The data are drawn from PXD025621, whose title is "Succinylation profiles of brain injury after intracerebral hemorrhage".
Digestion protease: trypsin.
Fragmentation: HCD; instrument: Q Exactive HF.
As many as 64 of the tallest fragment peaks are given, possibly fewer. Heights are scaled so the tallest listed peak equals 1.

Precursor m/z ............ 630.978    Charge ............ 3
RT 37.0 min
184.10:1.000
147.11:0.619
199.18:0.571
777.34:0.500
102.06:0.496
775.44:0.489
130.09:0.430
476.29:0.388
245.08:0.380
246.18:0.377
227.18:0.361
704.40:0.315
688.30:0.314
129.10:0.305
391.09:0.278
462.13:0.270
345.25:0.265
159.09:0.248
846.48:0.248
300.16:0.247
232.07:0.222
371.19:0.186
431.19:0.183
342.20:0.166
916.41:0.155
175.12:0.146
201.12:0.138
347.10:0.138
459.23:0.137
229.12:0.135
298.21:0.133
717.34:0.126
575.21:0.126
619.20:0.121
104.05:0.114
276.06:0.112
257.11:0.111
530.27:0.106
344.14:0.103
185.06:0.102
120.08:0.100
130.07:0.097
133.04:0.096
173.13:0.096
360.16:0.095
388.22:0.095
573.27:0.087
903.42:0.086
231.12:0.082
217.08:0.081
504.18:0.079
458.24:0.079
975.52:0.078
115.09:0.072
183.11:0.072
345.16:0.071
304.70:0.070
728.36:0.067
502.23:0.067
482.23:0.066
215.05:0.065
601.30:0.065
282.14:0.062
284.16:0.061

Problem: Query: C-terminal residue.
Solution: Lysine (K)

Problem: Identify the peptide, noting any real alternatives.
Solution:
1. ILAC[Carbamidomethyl]DDLDEAAK[Succinyl]MVVK - confident

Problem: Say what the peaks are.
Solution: Imm-E 102.06, Imm-M 104.05, y1-H2O 129.10, y1-NH3 130.09, Imm-C(cam) 133.04, y1 147.11, y3(2+) 173.13, a2 199.18, internal DL-CO 201.12, internal DE-CO 217.08, b2 227.18, internal DL 229.12, internal MV 231.12, internal AC[Carbamidomethyl] 232.07, internal DE 245.08, y2 246.18, internal C[Carbamidomethyl]D 276.06, b3 298.21, internal AK[Succinyl] 300.16, internal DDL 344.14, internal LAC[Carbamidomethyl] 345.16, y3 345.25, internal AC[Carbamidomethyl]D 347.10, internal K[Succinyl]M 360.16, internal AAK[Succinyl] 371.19, y6(2+) 388.22, internal C[Carbamidomethyl]DD 391.09, internal AK[Succinyl]M 431.19, b4 458.24, internal AC[Carbamidomethyl]DD 462.13, y4 476.29, internal AAK[Succinyl]M 502.23, internal C[Carbamidomethyl]DDL 504.18, internal AK[Succinyl]MV 530.27, b5 573.27, b6 688.30, y5 704.40, y12(2+) 717.34, y6 775.44, y7 846.48, b8 916.41, y8 975.52

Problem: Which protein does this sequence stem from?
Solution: Succinate--CoA ligase [ADP-forming] subunit beta, mitochondrial (Sucla2, Q9Z2I9), residues 427 to 442.